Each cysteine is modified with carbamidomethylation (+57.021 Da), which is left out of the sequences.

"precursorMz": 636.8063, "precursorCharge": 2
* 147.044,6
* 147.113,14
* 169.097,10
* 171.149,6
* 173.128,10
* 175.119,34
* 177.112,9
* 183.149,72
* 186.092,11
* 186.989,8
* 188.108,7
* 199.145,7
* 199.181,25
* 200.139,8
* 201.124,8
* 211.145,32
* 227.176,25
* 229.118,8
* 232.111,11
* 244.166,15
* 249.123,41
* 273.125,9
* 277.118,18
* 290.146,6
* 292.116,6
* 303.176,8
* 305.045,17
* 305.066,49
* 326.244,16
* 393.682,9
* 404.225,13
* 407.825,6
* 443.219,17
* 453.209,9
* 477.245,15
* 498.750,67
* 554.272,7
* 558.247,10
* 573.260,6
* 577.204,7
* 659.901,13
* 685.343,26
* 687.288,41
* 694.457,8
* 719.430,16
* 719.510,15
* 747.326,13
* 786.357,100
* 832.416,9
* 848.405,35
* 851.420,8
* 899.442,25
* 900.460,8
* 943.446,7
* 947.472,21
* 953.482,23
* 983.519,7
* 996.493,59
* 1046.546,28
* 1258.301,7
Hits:
1. FEPIVEDMHR [near certain]
Chemical formula: C56H85N15O17S; Theoretical neutral mass: 1271.5969 Da; Error: +0.9 ppm; Bond coverage: 7 of 9; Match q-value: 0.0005; Measured neutral mass: 1271.598 Da
Fragment annotation: y6 786.357, y8²⁺ 498.750, y8 996.493, y5 687.288, a2 249.123, y1 175.119, y7 899.442, b2 277.118, y3 443.219, y4 558.247, y6²⁺ 393.682, y9-H2O²⁺ 554.272

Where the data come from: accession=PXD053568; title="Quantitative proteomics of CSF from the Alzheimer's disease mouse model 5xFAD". Derived from Mus musculus. Sample details: material: cerebrospinal fluid. The peptides come from proteins digested with trypsin. Data were collected with HCD fragmentation on Q Exactive HF.